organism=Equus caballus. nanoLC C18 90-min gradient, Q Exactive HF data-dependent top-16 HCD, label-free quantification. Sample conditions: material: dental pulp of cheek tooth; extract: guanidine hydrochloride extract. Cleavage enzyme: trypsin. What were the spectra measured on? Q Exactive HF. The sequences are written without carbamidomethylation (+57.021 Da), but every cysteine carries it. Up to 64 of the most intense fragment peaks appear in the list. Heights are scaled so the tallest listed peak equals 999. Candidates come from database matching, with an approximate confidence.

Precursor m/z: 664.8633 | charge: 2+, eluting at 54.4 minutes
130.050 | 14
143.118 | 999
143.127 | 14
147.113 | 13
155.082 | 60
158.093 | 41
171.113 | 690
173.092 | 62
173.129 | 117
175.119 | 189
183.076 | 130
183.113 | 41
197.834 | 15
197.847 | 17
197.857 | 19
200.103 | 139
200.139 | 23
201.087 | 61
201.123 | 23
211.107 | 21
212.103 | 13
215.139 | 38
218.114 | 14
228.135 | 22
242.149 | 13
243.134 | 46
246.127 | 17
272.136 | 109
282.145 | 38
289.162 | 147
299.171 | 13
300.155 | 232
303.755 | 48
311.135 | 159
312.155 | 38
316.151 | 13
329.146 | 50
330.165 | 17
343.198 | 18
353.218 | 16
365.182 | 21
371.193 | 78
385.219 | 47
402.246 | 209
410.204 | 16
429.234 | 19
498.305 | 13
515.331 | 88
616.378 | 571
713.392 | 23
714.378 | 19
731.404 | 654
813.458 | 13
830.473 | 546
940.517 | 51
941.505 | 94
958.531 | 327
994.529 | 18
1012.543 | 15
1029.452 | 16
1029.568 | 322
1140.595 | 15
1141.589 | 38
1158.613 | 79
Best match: GLEAQVDTILNR
Posterior probability: 0.99
Alternatives: none
Calculated mass: 1327.7096 Da | Share of listed intensity explained: 92% | Protein's organism: Equus caballus | Residues whose order the peaks leave open: G1-L2
Matched peaks: y1 at 175.119, y2 at 289.162, y3 at 402.246, y4 at 515.331, y5 at 616.378, y6 at 731.404, y7 at 830.473, y8 at 958.531, y9 at 1029.568, y10 at 1158.613, b2 at 171.113, b3 at 300.155, b4 at 371.193, y1-NH3 at 158.093, y2-NH3 at 272.136, y3-NH3 at 385.219, y4-NH3 at 498.305, y6-H2O at 713.392, y6-NH3 at 714.378, y8-H2O at 940.517, y8-NH3 at 941.505, y9-NH3 at 1012.543, y10-H2O at 1140.595, y10-NH3 at 1141.589, b3-H2O at 282.145, a2 at 143.118, a4 at 343.198, internal EA-CO at 173.092, internal EA-H2O at 183.076, internal AQ at 200.103, internal QV-CO at 200.139, internal EA at 201.087, internal TI at 215.139, internal QV at 228.135, internal LE at 243.134, internal AQV at 299.171, internal EAQ-H2O at 311.135, internal DTI-H2O at 312.155, internal VDT at 316.151, internal EAQ at 329.146, internal DTI at 330.165, internal VDTI at 429.234